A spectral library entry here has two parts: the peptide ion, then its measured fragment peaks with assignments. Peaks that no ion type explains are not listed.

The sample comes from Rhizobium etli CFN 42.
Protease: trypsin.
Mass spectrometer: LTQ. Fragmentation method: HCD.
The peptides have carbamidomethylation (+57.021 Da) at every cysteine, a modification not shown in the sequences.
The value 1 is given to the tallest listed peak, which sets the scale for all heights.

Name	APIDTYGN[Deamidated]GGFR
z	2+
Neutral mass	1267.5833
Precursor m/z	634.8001
Product m/z|RelativeIntensity|assignment
987.418|1.000|y9
872.390|0.489|y8
1100.502|0.481|y10
436.231|0.449|y4
608.279|0.408|y6
169.098|0.388|b2
771.343|0.380|y7
141.103|0.333|a2
136.076|0.321|imm(Y)
599.282|0.280|y11++
183.150|0.245|internal PI-CO
326.172|0.216|internal PID
175.119|0.194|y1
397.209|0.143|b4
551.260|0.111|y5
211.145|0.099|internal PI
590.278|0.082|y11-H2O++
ID confidence: 99%